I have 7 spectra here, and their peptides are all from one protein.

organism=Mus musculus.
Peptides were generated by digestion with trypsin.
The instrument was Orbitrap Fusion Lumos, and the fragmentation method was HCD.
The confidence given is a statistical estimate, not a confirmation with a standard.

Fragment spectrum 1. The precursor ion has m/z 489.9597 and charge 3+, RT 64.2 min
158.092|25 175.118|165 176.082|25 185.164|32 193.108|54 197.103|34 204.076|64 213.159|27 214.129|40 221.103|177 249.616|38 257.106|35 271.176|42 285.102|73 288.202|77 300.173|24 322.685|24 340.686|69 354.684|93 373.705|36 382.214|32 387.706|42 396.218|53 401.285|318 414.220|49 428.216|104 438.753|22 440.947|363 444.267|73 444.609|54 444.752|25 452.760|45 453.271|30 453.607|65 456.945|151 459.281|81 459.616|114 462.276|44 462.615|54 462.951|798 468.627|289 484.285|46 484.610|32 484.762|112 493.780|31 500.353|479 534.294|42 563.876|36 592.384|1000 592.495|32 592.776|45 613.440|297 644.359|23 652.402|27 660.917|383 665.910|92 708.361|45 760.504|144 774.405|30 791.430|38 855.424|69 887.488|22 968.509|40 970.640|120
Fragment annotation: y1-NH3 at 158.092, y1 at 175.118, LV-CO internal at 185.164, LV internal at 213.159, GR internal at 214.129, b2-CH4SO at 221.103, b4(2+) at 249.616, a2 at 257.106, y2-NH3 at 271.176, b2 at 285.102, y2 at 288.202, b6(2+) at 354.684, y3 at 401.285, b7(2+) at 428.216, y11(3+) at 440.947, parent-CH4SO(3+) at 468.627, parent-NH3(3+) at 484.285, b8(2+) at 484.762, y4 at 500.353, b9(2+) at 534.294, y9(2+) at 563.876, y10(2+) at 592.384, y5 at 613.440, b6-CH4SO at 644.359, y11-NH3(2+) at 652.402, y11(2+) at 660.917, b6 at 708.361, y6 at 760.504, b7-CH4SO at 791.430, b7 at 855.424, b8 at 968.509, y8 at 970.640
Candidates:
1) M[Oxidation]HGRPLFLVLIR	99%

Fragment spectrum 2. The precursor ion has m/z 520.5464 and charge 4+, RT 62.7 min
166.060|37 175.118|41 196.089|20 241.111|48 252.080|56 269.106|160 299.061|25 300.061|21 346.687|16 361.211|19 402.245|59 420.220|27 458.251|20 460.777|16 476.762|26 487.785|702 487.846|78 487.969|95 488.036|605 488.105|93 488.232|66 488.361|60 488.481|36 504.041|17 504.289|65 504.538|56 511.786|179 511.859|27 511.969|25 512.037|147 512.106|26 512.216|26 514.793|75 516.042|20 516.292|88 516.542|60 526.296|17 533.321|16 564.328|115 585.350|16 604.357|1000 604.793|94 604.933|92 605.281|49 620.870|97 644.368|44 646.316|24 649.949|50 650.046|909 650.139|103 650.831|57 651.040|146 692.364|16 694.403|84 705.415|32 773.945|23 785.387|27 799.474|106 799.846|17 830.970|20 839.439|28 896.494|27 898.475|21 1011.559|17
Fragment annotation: y1 at 175.118, a2 at 241.111, b2 at 269.106, b6(2+) at 346.687, y3 at 402.245, b7(2+) at 420.220, y7(2+) at 458.251, b8(2+) at 476.762, y16(4+) at 487.785, y16(4+)+i at 488.036, y8(2+) at 514.793, parent-H2O(4+) at 516.042, parent-NH3(4+) at 516.292, parent-NH3(4+)+i at 516.542, b9(2+) at 526.296, y13(3+) at 533.321, y9(2+) at 564.328, y14(3+) at 585.350, y15(3+) at 604.357, y10(2+) at 620.870, y5 at 646.316, y16(3+) at 650.046, b6 at 692.364, y11(2+) at 694.403, y6-NH3 at 785.387, y13(2+) at 799.474, b7 at 839.439, b15(2+) at 896.494, y7-NH3 at 898.475, y8-NH3 at 1011.559
Candidates:
1) MHGRPLFLVLIREDNIR	99%

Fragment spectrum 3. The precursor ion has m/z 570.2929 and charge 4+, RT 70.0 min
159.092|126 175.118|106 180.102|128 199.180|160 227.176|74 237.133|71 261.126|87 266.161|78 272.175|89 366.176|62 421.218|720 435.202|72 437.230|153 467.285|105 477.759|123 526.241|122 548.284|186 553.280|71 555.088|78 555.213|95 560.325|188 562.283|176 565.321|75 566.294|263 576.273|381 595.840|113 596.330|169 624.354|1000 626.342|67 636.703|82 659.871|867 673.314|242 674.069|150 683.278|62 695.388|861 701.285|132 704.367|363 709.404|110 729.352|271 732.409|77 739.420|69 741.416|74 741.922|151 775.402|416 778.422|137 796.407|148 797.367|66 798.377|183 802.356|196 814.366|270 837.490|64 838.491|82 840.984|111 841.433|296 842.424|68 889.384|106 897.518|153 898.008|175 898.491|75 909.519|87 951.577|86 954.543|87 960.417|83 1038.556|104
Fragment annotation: imm(W) at 159.092, y1 at 175.118, b2 at 237.133, b3 at 366.176, b4-H2O at 435.202, y8(2+) at 467.285, b5-H2O at 548.284, y9(2+) at 560.325, y4 at 565.321, b5 at 566.294, y10(2+) at 595.840, y11(2+) at 624.354, y12(2+) at 659.871, y13(2+) at 695.388, b6 at 729.352, y6-NH3 at 732.409, y14(2+) at 775.402, b7 at 889.384, b8 at 960.417
Candidates:
1) VHESLYC[Carbamidomethyl]AAGAWALALAYRR	99%
Likely co-fragmented peptide: RIYYLSLEFYMGR (3+, m/z 570.96): y4 at 526.241, y5 at 673.314, b5 at 709.404, y6 at 802.356, b7 at 909.519, b8 at 1038.556

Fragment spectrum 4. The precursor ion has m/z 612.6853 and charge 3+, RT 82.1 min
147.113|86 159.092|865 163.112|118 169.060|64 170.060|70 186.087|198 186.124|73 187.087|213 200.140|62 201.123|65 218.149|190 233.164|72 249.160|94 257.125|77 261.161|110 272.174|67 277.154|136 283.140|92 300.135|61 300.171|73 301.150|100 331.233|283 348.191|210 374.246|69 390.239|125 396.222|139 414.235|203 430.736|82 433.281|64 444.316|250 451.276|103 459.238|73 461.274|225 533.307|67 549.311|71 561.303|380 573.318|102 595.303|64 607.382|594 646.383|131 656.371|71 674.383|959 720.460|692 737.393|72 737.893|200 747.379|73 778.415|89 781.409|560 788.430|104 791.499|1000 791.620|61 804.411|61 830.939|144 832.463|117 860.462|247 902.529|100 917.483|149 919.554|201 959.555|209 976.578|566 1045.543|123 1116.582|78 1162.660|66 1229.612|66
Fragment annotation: y1 at 147.113, imm(W) at 159.092, GQ internal at 186.087, GK internal at 186.124, y2-H2O at 200.140, y2-NH3 at 201.123, y2 at 218.149, LF-CO internal at 233.164, LY-CO internal at 249.160, GQA internal at 257.125, LF internal at 261.161, LW-CO internal at 272.174, LY internal at 277.154, b3-H2O at 283.140, LW internal at 300.171, b3 at 301.150, y3 at 331.233, ALY internal at 348.191, LYI internal at 390.239, b4-H2O at 396.222, b4 at 414.235, b7(2+) at 430.736, y4 at 444.316, ALYI internal at 461.274, a5 at 533.307, b5 at 561.303, y10-NH3(2+) at 573.318, y5 at 607.382, b6-H2O at 656.371, b6 at 674.383, y6 at 720.460, y7 at 791.499, b7 at 860.462, y8-NH3 at 902.529, b8 at 917.483, y8 at 919.554, y9-NH3 at 959.555, y9 at 976.578, b9 at 1045.543, b10 at 1116.582, y10 at 1162.660
Candidates:
1) DGKLFLWGQALYIIAK	99%

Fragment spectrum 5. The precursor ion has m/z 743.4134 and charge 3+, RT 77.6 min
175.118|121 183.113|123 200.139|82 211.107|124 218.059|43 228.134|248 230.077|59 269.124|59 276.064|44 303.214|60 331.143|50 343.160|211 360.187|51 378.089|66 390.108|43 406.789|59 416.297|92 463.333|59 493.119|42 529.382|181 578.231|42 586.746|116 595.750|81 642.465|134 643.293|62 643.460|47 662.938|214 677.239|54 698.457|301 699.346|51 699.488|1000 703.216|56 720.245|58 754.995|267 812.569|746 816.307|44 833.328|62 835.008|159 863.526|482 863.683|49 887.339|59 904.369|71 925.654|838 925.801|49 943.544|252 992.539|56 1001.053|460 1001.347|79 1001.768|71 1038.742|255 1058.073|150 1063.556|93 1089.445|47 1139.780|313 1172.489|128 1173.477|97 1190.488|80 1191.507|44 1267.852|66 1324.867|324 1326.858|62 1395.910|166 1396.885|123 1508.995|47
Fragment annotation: y1 at 175.118, a2 at 200.139, b2-NH3 at 211.107, C[Carbamidomethyl]G internal at 218.059, b2 at 228.134, ND internal at 230.077, DC[Carbamidomethyl] internal at 276.064, y2 at 303.214, GC[Carbamidomethyl]L internal at 331.143, b3 at 343.160, C[Carbamidomethyl]GC[Carbamidomethyl] internal at 378.089, NDC[Carbamidomethyl] internal at 390.108, y7(2+) at 406.789, y3 at 416.297, y8(2+) at 463.333, DC[Carbamidomethyl]GC[Carbamidomethyl] internal at 493.119, y4 at 529.382, y5 at 642.465, y12(2+) at 662.938, y13(2+) at 698.457, y6 at 699.488, b6-NH3 at 703.216, b6 at 720.245, y14(2+) at 754.995, y7 at 812.569, b7-NH3 at 816.307, b7 at 833.328, y15(2+) at 835.008, y16(2+) at 863.526, b8-NH3 at 887.339, b8 at 904.369, y8 at 925.654, y17(2+) at 943.544, y18-NH3(2+) at 992.539, y18(2+) at 1001.053, y9 at 1038.742, y19(2+) at 1058.073, b10 at 1089.445, y10 at 1139.780, b11-H2O at 1172.489, b11-NH3 at 1173.477, b11 at 1190.488, y11 at 1267.852, y12 at 1324.867, y13 at 1395.910, y14 at 1508.995
Candidates:
1) LNDC[Carbamidomethyl]GC[Carbamidomethyl]LAGQTILLGILLKR	99%

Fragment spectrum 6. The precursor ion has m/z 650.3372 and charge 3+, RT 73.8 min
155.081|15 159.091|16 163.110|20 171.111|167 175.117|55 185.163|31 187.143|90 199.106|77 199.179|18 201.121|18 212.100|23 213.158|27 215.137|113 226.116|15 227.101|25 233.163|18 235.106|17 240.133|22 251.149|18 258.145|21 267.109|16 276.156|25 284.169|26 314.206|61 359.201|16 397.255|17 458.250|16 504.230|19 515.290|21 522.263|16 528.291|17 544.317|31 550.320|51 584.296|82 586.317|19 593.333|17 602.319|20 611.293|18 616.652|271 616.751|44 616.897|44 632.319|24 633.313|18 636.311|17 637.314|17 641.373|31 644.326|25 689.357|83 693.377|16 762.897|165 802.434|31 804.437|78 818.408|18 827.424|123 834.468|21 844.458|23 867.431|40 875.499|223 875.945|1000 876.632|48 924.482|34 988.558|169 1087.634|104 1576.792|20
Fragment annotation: imm(W) at 159.091, a2 at 171.111, y1 at 175.117, b2 at 199.106, PE internal at 227.101, y8(2+) at 550.320, y13(3+) at 584.296, y14(3+) at 616.652, b10-H2O(2+) at 637.314, y5-NH3 at 641.373, parent-H2O(3+) at 644.326, y10(2+) at 689.357, y11(2+) at 762.897, y12-H2O(2+) at 818.408, y12(2+) at 827.424, y6 at 844.458, y13-NH3(2+) at 867.431, y13(2+) at 875.945, y14(2+) at 924.482
Candidates:
1) TPPEFYDRVWQILER	99%

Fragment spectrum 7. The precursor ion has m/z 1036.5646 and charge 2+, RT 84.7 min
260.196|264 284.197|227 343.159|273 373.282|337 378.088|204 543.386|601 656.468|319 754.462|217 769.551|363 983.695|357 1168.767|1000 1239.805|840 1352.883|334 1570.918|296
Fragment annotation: y2 at 260.196, LLG internal at 284.197, b3 at 343.159, y3 at 373.282, C[Carbamidomethyl]GC[Carbamidomethyl] internal at 378.088, y5 at 543.386, y6 at 656.468, y7 at 769.551, y9 at 983.695, y11 at 1168.767, y12 at 1239.805, y13 at 1352.883
Candidates:
1) LNDC[Carbamidomethyl]GC[Carbamidomethyl]LAGQTILLGILLK	99%

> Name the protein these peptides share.
Phosphorylase b kinase regulatory subunit beta (Phkb, Q7TSH2).

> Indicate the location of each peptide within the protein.
VHESLYCAAGAWALALAYRR (76-95), DGKLFLWGQALYIIAK (429-444), MHGRPLFLVLIR (603-614), MHGRPLFLVLIREDNIR (603-619), LNDCGCLAGQTILLGILLK (723-741), LNDCGCLAGQTILLGILLKR (723-742), TPPEFYDRVWQILER (929-943).

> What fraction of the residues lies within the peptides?
Sequence coverage: 88/1085 residues, 8%.